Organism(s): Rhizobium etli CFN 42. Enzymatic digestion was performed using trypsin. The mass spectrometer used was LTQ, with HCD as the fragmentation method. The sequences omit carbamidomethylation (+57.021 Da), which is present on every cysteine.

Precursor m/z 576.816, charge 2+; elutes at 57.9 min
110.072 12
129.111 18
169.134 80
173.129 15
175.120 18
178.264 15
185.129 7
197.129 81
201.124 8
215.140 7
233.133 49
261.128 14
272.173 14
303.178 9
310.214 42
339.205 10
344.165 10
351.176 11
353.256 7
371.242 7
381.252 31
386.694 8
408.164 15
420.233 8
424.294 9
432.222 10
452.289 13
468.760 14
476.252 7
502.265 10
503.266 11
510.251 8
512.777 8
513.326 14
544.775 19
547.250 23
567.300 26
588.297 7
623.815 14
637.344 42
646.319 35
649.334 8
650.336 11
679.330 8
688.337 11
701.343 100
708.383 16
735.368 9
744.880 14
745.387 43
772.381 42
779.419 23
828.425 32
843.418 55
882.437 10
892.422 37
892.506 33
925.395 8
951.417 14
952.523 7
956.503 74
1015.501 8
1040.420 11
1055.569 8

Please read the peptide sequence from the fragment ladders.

Neutral mass 1151.617 Da (precursor m/z 576.816, 2+).

Series: y; read from: C-terminus; start: water plus a proton (19.018):
y1 175.120: +156.102 = R
y2 272.173: +97.053 = P
y ion 701.343: +429.170 = unidentified residues
y ion 772.381: +71.038 = A
y ion 843.418: +71.037 = A
y ion 956.503: +113.085 = L/I
y ion 1055.569: +99.066 = V
Subtracting the last y ion from MH+: 97.06 = P

b series, N-terminal residue first, counted from a proton (1.007):
b2 197.129: +196.122 = possibly P + V (order not shown)
b3 310.214: +113.085 = L/I
b4 381.252: +71.038 = A
b5 452.289: +71.037 = A

Partial sequence: PVLAA<429.170>PR. Each L may be isoleucine.

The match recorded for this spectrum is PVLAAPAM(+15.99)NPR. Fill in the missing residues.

PAM(+15.99)N accounts for the 429.170 gap (calc. 429.168).
The whole peptide comes to 1151.612 Da, against 1151.617 measured.

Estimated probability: 99%
Assignments: y1 +R (175.120) | y2 +P (272.173) | y6 (701.343) | y6(2+) (351.176) | y7 +A (772.381) | y7(2+) (386.694) | y8 +A (843.418) | y9 +L (956.503) | y10 +V (1055.569) | b2 +PV (197.129) | b3 +L (310.214) | b4 +A (381.252) | b5 +A (452.289) | y6-CH4SO (637.344) | y7-CH4SO (708.383) | y8-CH4SO (779.419) | y9-CH4SO (892.506) | a2 (169.134) | a4 (353.256) | a5 (424.294) | internal LA (185.129)